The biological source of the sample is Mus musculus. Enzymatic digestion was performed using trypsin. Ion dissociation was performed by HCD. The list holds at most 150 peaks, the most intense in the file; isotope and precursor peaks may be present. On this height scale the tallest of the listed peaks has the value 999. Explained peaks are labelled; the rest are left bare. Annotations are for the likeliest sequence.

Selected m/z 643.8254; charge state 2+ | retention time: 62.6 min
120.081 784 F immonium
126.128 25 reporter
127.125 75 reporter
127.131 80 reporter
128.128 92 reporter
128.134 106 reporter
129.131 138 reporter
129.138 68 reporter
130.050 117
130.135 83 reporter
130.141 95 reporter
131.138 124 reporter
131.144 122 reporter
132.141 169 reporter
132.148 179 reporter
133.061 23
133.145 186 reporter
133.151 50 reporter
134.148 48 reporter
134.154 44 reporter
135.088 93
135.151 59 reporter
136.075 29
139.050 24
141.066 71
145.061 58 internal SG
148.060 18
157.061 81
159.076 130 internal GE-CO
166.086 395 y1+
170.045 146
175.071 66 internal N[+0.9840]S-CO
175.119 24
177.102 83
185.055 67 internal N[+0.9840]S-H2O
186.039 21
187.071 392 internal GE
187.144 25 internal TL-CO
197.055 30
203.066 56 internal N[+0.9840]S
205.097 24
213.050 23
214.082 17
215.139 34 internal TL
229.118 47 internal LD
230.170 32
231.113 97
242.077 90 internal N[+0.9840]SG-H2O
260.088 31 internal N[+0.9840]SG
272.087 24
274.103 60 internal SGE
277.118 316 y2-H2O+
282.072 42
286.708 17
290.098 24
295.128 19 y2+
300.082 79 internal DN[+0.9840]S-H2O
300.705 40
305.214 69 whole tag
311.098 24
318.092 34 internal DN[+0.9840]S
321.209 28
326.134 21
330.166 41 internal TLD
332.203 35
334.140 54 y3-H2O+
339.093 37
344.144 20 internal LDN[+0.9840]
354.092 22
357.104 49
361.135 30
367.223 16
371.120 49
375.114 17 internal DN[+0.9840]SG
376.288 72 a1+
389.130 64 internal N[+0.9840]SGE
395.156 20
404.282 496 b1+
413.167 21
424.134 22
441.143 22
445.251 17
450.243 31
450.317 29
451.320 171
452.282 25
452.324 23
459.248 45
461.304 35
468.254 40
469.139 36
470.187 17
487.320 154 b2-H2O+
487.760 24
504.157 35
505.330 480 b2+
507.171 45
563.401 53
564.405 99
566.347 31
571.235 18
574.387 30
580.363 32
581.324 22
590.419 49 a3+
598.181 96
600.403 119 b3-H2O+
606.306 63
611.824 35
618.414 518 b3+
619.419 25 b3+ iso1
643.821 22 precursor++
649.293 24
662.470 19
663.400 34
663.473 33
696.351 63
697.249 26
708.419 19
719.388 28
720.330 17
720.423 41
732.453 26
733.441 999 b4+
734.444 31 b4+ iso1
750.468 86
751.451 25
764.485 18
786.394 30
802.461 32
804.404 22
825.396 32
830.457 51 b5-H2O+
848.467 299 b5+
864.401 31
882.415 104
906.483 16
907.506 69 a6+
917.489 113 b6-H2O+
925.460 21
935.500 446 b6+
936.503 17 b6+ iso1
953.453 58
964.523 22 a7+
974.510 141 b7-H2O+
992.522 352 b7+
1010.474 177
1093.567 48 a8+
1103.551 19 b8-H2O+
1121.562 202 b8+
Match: [+304.2071]-VTLDN[+0.9840]SGEF - 99%
Molecular formula: C50[13C]7H88N10[15N]2O21; Calculated monoisotopic mass: 1285.6363 Da; Mass error: -0.0 ppm; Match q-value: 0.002; From protein: Endonuclease domain-containing 1 protein (Endod1, Q8C522); Precursor neutral mass: 1285.636 Da